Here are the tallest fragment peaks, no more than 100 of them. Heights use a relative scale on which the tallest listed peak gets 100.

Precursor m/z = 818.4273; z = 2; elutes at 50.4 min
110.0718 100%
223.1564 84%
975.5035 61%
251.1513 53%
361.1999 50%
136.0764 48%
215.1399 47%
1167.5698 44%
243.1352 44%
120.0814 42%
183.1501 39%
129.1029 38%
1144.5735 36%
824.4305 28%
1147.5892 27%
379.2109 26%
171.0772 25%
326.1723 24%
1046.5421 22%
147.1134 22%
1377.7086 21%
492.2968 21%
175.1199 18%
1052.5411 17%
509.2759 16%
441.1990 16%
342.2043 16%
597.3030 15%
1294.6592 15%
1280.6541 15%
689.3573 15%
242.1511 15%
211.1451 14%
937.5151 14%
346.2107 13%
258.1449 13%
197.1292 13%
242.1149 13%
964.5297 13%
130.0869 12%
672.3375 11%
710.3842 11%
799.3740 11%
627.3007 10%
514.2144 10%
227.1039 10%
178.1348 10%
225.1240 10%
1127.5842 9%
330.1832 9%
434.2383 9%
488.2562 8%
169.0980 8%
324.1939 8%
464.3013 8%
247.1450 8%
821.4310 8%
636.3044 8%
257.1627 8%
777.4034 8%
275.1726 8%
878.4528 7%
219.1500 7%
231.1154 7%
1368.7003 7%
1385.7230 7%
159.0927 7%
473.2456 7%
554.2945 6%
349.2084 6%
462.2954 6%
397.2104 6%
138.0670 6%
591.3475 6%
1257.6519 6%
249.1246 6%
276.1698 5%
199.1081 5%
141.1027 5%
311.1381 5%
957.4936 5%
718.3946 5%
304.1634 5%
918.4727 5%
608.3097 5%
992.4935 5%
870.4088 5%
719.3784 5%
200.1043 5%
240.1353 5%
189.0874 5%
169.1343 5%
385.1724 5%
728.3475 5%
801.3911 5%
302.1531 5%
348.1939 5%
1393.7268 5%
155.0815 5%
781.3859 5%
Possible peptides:
1) HIQIPEVFYYAQK 0.99
Mods: none
Molecular formula: C79H114N18O20
Theoretical neutral mass: 1634.8457 Da
Matched intensity: 45%
Backbone bonds with an ion: 9 of 12
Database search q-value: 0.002
Observed mass: 1634.840 Da
Order taken from the database: H1-I2, P5-E6, V7-F8
Assignments:
ion	m/z
y(1) +K	147.1134
y(2) +Q	275.1726
y(3) +A	346.2107
y(4) +Y	509.2759
y(5) +Y	672.3375
y(7) +VF	918.4727
y(9) +PE	1144.5735
y(10) +I	1257.6519
y(11) +Q	1385.7230
b(2) +HI	251.1513
b(3) +Q	379.2109
b(4) +I	492.2968
b(6) +PE	718.3946
b(8) +VF	964.5297
b(9) +Y	1127.5842
y(1)-H2O	129.1029
y(1)-NH3	130.0869
y(2)-H2O	257.1627
y(2)-NH3	258.1449
y(11)-NH3	1368.7003
b(3)-H2O	361.1999
a(2)	223.1564
a(4)	464.3013
internal-PEV	326.1723
internal-PEVFY	636.3044
internal-PEVFYY	799.3740
imm. H	110.0718
imm. F	120.0814
imm. Y	136.0764

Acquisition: enzyme=trypsin. Ions fragmented via HCD.